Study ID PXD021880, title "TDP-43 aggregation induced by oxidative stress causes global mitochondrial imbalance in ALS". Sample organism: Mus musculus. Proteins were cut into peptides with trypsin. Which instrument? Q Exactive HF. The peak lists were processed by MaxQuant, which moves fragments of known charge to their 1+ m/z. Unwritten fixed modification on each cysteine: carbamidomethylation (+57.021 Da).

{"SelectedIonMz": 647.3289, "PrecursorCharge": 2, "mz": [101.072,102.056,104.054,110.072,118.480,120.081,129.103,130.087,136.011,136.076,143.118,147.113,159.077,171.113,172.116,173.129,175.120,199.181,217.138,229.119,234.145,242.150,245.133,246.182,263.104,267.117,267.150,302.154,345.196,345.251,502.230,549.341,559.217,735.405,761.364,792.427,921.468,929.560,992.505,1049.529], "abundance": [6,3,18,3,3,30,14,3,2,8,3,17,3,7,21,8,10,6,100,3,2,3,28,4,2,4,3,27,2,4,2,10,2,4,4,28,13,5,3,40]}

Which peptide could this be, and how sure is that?
MLGAEGGEGFVVK
Posterior probability: 99%

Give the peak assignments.
  102.056 imm E
  104.054 imm M
  120.081 imm F
  129.103 y1-H2O
  130.087 y1-NH3
  143.118 int(LG-CO)
  147.113 y1
  171.113 int(LG)
  217.138 a2
  242.150 int(LGA)
  245.133 b2
  246.182 y2
  302.154 b3
  345.251 y3
  502.230 b5
  549.341 y5
  735.405 y7
  792.427 y8
  921.468 y9
  992.505 y10
  1049.529 y11

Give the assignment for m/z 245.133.
Peak m/z 245.133 -> b2: the first 2 residues (ML), charge 1+.

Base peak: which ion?
It is a2 at m/z 217.138: the first 2 residues (ML), charge 1+, minus CO.